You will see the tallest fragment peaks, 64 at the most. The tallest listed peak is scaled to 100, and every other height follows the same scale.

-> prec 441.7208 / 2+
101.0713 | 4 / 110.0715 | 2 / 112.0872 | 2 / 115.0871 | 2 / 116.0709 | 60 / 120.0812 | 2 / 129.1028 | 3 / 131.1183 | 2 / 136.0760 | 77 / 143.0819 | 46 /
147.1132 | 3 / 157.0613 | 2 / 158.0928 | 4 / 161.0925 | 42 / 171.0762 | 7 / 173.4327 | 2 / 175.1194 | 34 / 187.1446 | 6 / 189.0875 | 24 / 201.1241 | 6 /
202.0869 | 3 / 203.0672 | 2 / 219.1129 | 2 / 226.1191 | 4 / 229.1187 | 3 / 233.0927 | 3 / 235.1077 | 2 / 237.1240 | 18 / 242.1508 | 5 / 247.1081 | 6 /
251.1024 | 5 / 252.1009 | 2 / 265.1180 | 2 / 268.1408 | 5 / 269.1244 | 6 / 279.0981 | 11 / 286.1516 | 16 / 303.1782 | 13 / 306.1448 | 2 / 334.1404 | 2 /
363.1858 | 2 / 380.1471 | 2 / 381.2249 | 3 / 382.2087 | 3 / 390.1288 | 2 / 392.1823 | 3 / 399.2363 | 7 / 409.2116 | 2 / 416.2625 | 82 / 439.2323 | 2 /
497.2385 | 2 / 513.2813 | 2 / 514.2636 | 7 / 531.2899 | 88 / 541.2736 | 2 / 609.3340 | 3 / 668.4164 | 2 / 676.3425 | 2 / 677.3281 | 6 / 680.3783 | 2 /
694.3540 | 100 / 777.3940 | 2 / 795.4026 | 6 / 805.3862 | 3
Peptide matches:
* STYDLQR (99%)
Calculated monoisotopic mass: 881.4243 Da
Precursor error: +3.1 ppm
Bonds covered: 6 of 6
Neutral mass: 881.427 Da
Order taken from the database: none
Identified fragments: imm(Q) at 101.0713, imm(R-NH3) at 112.0872, imm(Y) at 136.0760, y1-NH3 at 158.0928, a2 at 161.0925, b2-H2O at 171.0762, y1 at 175.1194, b2 at 189.0875, internal DL-CO at 201.1241, internal DL at 229.1187, internal TY-CO at 237.1240, internal LQ at 242.1508, internal TY-H2O at 247.1081, internal YD-CO at 251.1024, internal TY at 265.1180, internal YD at 279.0981, y2-NH3 at 286.1516, y2 at 303.1782, b3-H2O at 334.1404, internal TYD at 380.1471, internal YDL at 392.1823, y3-NH3 at 399.2363, y3 at 416.2625, y4-H2O at 513.2813, y4-NH3 at 514.2636, y4 at 531.2899, y5-H2O at 676.3425, y5-NH3 at 677.3281, y5 at 694.3540, y6-H2O at 777.3940, y6 at 795.4026

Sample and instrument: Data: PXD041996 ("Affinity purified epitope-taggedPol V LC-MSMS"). The sample was taken from Arabidopsis thaliana. The digesting enzyme was trypsin. The measurements used Q Exactive as the mass spectrometer and HCD for fragmentation.